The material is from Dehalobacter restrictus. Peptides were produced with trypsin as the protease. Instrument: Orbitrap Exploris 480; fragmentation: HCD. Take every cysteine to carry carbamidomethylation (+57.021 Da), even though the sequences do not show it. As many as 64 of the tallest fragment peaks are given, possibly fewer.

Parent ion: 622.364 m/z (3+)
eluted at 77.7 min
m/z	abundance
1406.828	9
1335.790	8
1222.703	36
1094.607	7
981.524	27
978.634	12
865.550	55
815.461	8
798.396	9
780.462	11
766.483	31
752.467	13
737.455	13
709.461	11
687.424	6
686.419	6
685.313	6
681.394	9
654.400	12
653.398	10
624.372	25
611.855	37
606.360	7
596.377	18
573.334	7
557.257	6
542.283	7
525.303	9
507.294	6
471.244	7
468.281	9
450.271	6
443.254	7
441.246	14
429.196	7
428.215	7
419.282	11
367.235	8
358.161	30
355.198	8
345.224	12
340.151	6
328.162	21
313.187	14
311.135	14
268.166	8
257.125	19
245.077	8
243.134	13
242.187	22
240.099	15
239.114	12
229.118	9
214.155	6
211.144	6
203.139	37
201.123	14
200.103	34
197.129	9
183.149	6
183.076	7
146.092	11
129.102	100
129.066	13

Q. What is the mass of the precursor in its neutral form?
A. The neutral mass is 1864.070 Da, from (m/z − 1.00728) × 3.

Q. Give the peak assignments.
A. 203.139 -> y2, 242.187 -> b2, 596.377 -> b6, 709.461 -> b7, 766.483 -> b8, 865.550 -> b9, 978.634 -> b10, 1222.703 -> b12, 611.855 -> b12 2+, 1335.790 -> b13, 1406.828 -> b14, 313.187 -> y3-H2O, 441.246 -> y4-H2O, 268.166 -> internal-PLG, 328.162 -> internal-AQQ, 340.151 -> internal-LED-H2O, 355.198 -> internal-PLGS, 358.161 -> internal-LED, 428.215 -> internal-DIAQ, 429.196 -> internal-EDIA, 468.281 -> internal-PLGSL, 471.244 -> internal-LEDI, 525.303 -> internal-PLGSLG

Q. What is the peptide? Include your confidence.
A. IKPLGSLGVLEDIAQQLA
Probability correct: 0.99

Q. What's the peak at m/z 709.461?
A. The ion b7 gives the peak at m/z 709.461; it corresponds to the first 7 residues (IKPLGSL), charge 1+.